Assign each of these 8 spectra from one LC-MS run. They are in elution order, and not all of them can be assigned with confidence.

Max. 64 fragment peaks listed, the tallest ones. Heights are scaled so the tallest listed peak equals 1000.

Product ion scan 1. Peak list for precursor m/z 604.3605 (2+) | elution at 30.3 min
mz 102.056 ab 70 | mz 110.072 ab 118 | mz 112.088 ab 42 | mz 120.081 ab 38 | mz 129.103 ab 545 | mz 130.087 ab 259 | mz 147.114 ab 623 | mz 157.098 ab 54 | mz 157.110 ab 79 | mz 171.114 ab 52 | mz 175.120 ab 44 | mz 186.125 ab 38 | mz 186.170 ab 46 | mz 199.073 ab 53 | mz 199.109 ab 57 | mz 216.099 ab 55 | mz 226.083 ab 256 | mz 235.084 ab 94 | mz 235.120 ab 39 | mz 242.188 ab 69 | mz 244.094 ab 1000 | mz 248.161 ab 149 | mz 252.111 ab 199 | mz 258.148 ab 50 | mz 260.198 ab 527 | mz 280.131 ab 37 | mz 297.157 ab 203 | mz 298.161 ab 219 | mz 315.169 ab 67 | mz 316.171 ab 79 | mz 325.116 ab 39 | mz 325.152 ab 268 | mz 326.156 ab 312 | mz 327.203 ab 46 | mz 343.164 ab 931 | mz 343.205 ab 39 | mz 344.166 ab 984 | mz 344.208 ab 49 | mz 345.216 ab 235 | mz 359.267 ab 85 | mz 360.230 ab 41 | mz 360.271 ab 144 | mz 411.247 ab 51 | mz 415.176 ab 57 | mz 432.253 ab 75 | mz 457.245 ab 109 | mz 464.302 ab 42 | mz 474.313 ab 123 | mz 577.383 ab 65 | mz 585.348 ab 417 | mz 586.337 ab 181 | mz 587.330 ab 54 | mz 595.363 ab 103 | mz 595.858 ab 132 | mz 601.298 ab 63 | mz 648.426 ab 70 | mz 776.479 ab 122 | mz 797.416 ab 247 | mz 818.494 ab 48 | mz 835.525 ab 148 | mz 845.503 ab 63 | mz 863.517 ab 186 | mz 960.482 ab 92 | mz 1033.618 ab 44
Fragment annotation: 147.114 y1 | 248.161 y2 | 345.216 y3 | 432.253 y4 | 316.171 y6²⁺ | 464.302 b4 | 577.383 b5 | 648.426 b6 | 776.479 b7 | 863.517 b8 | 129.103 y1-H2O | 130.087 y1-NH3 | 327.203 y3-H2O | 1033.618 y10-H2O | 845.503 b8-H2O | 835.525 a8 | 595.363 precursor-H2O²⁺ | 595.858 precursor-NH3²⁺ | 112.088 Imm-R-NH3
Assignment: RPPIIAQSPTK (fairly confident, 90%)
Precursor mass error: -1.7 ppm | Bonds covered: 7 of 10

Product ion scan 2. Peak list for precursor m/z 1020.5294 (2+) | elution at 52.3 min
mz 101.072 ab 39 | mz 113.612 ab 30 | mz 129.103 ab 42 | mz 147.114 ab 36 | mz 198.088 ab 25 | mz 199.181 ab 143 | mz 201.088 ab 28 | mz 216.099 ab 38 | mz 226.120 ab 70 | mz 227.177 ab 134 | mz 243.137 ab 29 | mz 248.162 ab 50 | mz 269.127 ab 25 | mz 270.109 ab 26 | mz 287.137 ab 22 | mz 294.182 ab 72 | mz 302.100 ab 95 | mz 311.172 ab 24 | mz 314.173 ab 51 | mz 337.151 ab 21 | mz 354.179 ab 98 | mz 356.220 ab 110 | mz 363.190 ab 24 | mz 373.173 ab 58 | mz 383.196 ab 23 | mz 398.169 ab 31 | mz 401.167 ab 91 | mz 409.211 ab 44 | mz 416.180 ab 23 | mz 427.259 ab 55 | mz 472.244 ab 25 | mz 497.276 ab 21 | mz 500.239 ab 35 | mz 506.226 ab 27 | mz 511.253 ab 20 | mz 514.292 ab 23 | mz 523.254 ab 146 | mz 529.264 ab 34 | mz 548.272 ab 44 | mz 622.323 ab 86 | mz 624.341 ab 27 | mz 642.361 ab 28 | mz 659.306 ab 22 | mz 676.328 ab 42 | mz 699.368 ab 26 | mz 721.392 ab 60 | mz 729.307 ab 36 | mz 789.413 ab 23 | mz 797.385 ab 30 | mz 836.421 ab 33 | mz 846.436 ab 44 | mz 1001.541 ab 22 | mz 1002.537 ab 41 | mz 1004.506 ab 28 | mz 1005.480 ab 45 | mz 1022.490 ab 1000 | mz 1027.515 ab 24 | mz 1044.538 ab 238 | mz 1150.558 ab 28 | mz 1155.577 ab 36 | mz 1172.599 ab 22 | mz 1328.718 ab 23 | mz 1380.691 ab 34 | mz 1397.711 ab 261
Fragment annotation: 147.114 y1 | 248.162 y2 | 363.190 y3 | 548.272 y5 | 676.328 y6 | 789.413 y7 | 846.436 y8 | 1044.538 y10 | 1172.599 y11 | 1397.711 y13 | 227.177 b2 | 356.220 b3 | 427.259 b4 | 514.292 b5 | 129.103 y1-H2O | 659.306 y6-NH3 | 1027.515 y10-NH3 | 1155.577 y11-NH3 | 1380.691 y13-NH3 | 624.341 b6-H2O | 721.392 b7-H2O | 199.181 a2 | 269.127 int ASQ-H2O | 287.137 int ASQ | 314.173 int IEA | 354.179 int QPQ | 416.180 int EASQ | 497.276 int PTGLQ | 101.072 Imm-Q
Assignment: IIEASQPQQPTGLQNADTK via the M+1 peak (confident, 99%)
Bonds covered: 14 of 18

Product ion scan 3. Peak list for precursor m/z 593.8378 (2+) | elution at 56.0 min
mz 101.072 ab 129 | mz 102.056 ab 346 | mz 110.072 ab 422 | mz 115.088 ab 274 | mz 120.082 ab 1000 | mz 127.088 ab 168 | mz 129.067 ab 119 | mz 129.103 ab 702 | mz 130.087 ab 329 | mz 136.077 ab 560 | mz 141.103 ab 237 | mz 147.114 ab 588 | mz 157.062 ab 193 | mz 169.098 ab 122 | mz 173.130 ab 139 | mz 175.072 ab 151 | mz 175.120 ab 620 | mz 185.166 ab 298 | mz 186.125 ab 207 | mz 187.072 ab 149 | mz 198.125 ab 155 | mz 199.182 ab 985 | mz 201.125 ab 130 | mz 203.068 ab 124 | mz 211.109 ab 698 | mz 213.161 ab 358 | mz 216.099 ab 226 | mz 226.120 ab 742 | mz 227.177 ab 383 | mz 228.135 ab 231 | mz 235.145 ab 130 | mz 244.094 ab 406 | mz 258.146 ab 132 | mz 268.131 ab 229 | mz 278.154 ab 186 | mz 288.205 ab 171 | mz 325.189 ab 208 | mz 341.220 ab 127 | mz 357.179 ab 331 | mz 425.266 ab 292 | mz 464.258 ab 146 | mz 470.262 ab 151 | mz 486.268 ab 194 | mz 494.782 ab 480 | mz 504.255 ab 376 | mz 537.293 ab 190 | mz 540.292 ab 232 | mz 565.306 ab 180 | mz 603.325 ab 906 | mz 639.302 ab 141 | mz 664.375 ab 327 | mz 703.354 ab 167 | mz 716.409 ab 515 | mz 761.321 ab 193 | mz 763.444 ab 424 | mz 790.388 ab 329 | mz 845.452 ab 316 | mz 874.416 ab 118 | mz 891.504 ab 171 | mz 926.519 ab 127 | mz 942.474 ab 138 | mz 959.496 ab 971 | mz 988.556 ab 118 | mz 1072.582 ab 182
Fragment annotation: 175.120 y1 | 504.255 y4 | 603.325 y5 | 716.409 y6 | 845.452 y7 | 959.496 y8 | 1072.582 y9 | 227.177 b2 | 341.220 b3 | 470.262 b4 | 942.474 y8-NH3 | 199.182 a2 | 357.179 int LNE | 101.072 Imm-Q | 102.056 Imm-E
Assignment: ILNEIVNSQR via the M+1 peak (confident, 99%)
Bonds covered: 7 of 9

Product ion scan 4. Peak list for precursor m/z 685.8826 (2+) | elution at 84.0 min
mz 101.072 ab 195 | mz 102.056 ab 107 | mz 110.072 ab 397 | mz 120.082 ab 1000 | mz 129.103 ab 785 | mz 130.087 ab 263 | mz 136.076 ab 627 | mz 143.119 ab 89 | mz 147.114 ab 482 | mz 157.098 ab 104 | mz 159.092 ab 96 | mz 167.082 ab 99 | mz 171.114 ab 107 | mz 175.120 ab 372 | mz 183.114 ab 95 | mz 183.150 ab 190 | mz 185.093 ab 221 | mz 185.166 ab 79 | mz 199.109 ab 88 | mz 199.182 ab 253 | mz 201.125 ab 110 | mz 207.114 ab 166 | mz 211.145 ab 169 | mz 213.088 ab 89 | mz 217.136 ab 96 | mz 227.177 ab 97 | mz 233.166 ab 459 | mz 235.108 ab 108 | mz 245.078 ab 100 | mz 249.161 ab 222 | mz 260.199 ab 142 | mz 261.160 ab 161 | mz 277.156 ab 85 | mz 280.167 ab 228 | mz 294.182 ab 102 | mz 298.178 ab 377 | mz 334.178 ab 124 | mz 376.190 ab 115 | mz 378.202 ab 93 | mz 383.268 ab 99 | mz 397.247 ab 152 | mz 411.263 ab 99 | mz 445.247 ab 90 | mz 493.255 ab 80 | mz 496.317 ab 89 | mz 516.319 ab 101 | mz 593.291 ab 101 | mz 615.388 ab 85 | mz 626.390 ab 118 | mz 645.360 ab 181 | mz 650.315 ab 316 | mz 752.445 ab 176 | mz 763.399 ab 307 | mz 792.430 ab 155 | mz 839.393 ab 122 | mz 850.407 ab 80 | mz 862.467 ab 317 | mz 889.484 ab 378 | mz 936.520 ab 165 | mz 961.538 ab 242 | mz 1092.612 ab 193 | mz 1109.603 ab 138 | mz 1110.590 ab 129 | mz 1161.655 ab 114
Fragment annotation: 147.114 y1 | 260.199 y2 | 615.388 y5 | 752.445 y6 | 1109.603 y9 | 261.160 b2 | 376.190 b3 | 129.103 y1-H2O | 130.087 y1-NH3 | 233.166 a2 | 493.255 int IHQN | 101.072 Imm-Q | 102.056 Imm-E | 110.072 Imm-H | 120.082 Imm-F
Assignment: FLDEIHQNLIK via the M+1 peak (confident, 99%)
Bonds covered: 6 of 10

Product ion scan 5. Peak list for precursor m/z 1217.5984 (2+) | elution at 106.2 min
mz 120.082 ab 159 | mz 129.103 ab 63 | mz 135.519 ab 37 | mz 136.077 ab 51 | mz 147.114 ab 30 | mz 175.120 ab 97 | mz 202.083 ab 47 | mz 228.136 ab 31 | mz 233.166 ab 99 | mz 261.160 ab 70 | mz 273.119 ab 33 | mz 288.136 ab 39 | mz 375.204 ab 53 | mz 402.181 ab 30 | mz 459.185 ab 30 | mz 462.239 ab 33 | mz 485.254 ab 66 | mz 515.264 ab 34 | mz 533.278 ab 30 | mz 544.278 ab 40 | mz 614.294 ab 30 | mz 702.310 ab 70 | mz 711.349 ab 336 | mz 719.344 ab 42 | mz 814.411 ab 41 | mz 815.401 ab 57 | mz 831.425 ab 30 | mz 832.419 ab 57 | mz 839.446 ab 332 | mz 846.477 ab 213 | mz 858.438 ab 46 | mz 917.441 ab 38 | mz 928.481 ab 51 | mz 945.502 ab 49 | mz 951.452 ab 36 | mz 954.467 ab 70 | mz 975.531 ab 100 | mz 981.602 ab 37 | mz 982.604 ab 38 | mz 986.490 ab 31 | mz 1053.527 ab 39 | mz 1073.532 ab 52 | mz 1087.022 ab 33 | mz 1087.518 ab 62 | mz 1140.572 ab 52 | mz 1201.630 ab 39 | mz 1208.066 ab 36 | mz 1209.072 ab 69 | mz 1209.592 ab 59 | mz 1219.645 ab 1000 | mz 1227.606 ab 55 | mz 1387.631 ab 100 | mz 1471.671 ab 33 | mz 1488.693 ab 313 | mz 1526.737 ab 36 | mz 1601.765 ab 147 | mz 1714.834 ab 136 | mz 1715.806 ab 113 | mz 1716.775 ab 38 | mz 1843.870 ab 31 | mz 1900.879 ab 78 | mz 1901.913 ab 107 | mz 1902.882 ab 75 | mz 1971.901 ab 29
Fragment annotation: 175.120 y1 | 485.254 y3 | 614.294 y4 | 711.349 y5 | 839.446 y6 | 954.467 y7 | 1053.527 y8 | 1140.572 y9 | 1227.606 y10 | 1387.631 y11 | 1488.693 y12 | 1601.765 y13 | 1714.834 y14 | 1843.870 y15 | 1900.879 y16 | 986.490 y17²⁺ | 1087.022 y19²⁺ | 261.160 b2 | 375.204 b3 | 462.239 b4 | 533.278 b5 | 719.344 b7 | 832.419 b8 | 945.502 b9 | 1209.592 y10-H2O | 1471.671 y12-NH3 | 515.264 b5-H2O | 702.310 b7-NH3 | 814.411 b8-H2O | 815.401 b8-NH3 | 928.481 b9-NH3 | 233.166 a2 | 1208.066 precursor-H2O²⁺ | 202.083 int NS | 228.136 int LN | 273.119 int NSA | 120.082 Imm-F | 136.077 Imm-Y | 1087.518 y19²⁺ 13C
Assignment: FLNSAGELITC(cam)SSVDKPEYFR via the M+1 peak (confident, 99%)
Bonds covered: 18 of 20

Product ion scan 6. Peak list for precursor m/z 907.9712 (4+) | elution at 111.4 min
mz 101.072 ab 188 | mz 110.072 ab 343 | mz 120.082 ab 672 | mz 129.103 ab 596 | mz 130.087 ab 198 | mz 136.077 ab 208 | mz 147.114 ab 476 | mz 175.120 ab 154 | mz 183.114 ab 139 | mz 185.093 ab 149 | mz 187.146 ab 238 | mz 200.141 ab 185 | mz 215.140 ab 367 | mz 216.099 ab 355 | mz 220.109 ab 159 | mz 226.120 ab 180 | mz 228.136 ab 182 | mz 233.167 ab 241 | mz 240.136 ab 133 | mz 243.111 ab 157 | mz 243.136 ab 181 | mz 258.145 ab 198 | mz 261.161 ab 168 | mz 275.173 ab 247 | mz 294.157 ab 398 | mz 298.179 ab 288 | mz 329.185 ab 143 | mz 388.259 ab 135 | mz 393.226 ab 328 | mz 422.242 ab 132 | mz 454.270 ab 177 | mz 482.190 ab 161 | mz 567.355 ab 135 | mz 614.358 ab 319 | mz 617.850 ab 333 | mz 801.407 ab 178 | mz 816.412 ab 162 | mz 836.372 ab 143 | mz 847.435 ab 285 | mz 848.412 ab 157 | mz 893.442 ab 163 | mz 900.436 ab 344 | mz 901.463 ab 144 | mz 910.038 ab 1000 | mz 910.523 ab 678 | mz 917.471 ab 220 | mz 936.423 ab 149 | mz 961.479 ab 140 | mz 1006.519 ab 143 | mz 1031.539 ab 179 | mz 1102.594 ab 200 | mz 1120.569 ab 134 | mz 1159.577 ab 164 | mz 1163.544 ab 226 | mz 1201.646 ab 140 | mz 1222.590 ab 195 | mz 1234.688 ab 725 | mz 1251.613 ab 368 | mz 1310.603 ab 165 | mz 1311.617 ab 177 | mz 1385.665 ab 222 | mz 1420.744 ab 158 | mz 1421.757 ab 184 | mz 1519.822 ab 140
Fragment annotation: 147.114 y1 | 275.173 y2 | 388.259 y3 | 614.358 y5 | 816.412 y7 | 917.471 y8 | 1159.577 y10 | 216.099 b2 | 329.185 b3 | 129.103 y1-H2O | 130.087 y1-NH3 | 258.145 y2-NH3 | 900.436 y8-NH3 | 801.407 b15-NH3²⁺ | 101.072 Imm-Q | 120.082 Imm-F
Assignment: SQLANETKPFNSSITPTPQSNIIEITSDPEIQK via the M+1 peak (leaning, 80%); alternatively none of these (doubtful, 20%)

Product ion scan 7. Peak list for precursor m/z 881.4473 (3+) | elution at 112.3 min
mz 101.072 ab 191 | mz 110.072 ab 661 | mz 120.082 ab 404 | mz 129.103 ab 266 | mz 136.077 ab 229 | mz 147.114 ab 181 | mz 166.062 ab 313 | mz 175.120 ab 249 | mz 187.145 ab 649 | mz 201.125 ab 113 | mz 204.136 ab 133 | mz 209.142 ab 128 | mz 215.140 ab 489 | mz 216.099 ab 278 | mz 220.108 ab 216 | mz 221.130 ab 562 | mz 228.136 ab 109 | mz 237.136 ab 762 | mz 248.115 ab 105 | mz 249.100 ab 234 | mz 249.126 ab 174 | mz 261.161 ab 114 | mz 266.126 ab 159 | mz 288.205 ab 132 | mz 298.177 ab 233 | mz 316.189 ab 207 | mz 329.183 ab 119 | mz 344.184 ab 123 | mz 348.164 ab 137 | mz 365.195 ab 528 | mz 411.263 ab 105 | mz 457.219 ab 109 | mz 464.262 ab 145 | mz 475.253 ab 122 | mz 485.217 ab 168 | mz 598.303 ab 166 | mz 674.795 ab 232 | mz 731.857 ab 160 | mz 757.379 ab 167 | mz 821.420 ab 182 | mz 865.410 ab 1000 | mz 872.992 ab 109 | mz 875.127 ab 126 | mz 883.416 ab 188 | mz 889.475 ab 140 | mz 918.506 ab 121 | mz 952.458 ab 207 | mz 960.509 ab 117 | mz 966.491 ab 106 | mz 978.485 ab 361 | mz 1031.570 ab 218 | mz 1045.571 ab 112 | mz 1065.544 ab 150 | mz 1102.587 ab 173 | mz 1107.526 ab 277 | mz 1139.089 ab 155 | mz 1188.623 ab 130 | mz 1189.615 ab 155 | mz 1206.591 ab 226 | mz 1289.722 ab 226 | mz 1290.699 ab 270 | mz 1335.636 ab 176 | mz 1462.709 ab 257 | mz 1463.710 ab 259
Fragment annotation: 147.114 y1 | 204.136 y2 | 865.410 y8 | 1462.709 y13 | 731.857 y13²⁺ | 237.136 b2 | 365.195 b3 | 464.262 b4 | 821.420 b7 | 952.458 b8 | 1065.544 b9 | 129.103 y1-H2O | 209.142 a2 | 298.177 int IPS | 411.263 int IIPS | 485.217 int PSYH | 598.303 int PSYHI | 101.072 Imm-Q | 110.072 Imm-H | 136.077 Imm-Y | 1463.710 y13 13C
Assignment: VHQVLEDMIIPSYHIPGTDQYGK via the M+2 peak (confident, 99%)
Bonds covered: 10 of 22

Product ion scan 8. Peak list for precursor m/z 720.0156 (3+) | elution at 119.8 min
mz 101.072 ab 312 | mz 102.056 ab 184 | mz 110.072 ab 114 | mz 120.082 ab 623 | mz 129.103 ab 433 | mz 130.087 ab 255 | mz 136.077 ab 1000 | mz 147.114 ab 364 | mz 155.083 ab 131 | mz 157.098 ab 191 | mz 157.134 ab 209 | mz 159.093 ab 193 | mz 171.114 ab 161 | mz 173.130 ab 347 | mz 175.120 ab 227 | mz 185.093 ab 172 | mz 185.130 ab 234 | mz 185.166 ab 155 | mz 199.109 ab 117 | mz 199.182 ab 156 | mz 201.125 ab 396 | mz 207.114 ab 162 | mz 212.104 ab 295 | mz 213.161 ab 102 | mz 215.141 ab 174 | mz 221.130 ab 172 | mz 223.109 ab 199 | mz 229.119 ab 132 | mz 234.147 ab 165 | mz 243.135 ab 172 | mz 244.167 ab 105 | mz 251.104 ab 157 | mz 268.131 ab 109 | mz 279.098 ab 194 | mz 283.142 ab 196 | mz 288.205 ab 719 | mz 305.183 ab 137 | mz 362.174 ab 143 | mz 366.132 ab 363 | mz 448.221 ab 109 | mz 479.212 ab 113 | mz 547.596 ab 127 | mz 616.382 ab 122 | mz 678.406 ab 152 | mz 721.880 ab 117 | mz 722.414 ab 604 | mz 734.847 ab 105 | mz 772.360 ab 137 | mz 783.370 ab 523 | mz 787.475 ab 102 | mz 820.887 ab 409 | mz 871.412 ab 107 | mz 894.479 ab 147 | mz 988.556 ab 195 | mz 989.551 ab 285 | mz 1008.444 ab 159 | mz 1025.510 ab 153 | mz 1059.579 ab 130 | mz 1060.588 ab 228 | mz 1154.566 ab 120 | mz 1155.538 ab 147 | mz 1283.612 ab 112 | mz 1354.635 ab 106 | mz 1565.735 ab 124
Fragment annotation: 175.120 y1 | 288.205 y2 | 678.406 y5 | 894.479 y7 | 1025.510 y8 | 1154.566 y9 | 1283.612 y10 | 1354.635 y11 | 734.847 y12²⁺ | 1565.735 y13 | 783.370 y13²⁺ | 201.125 b2 | 479.212 b4 | 173.130 a2 | 283.142 int PNA | 366.132 int SYD | 102.056 Imm-E | 120.082 Imm-F | 136.077 Imm-Y
Assignment: LSYDLPNAEEMTDKFDLR via the M+1 peak (confident, 99%)
Bonds covered: 12 of 17

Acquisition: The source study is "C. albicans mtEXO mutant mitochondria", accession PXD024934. Taxonomy: Candida albicans. Conditions of this sample: material: isolated mitochondria; extract: FASP trypsin digest. The digesting enzyme was trypsin. MS/MS on LTQ Orbitrap Elite, fragmentation by HCD.